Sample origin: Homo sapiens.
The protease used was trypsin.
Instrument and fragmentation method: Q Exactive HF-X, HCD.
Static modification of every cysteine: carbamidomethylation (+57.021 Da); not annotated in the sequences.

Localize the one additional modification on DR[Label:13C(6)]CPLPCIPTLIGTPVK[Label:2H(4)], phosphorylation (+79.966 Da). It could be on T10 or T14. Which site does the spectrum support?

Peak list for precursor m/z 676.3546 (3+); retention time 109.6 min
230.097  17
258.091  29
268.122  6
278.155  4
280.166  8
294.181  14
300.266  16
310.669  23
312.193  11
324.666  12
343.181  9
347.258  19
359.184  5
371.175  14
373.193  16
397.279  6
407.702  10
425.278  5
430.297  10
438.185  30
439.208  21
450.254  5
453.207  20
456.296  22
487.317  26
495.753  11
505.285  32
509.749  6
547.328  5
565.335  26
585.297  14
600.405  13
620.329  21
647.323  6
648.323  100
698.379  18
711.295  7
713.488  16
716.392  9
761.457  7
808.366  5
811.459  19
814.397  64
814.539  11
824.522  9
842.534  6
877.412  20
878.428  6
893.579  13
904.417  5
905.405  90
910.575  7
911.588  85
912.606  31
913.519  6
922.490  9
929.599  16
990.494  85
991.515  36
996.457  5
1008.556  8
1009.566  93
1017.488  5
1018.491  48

Site = T14; peptide = DR[Label:13C(6)]CPLPCIPTLIGT[Phospho]PVK[Label:2H(4)]. Fits T14, not T10: y5 at 585.297, y6 at 698.379 and y7 at 811.459.

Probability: 99%
Explained peaks: 230.097: int(CP-CO), 258.091: int(CP), 268.122: b4²⁺, 278.155: b2, 294.181: int(IPT-H2O), 312.193: int(IPT), 324.666: b5²⁺, 347.258: y3, 371.175: int(CPL), 373.193: b6²⁺, 425.278: int(IPTL), 430.297: y4-H3PO4, 438.185: b3, 453.207: b7²⁺, 456.296: y9-H3PO4²⁺, 487.317: y5-H3PO4, 505.285: y9²⁺, 509.749: b8²⁺, 585.297: y5, 600.405: y6-H3PO4, 620.329: a5, 648.323: b5, 698.379: y6, 713.488: y7-H3PO4, 811.459: y7, 814.539: y8-H3PO4, 877.412: a7, 905.405: b7, 911.588: y9-H3PO4, 990.494: a8, 1009.566: y9, 1018.491: b8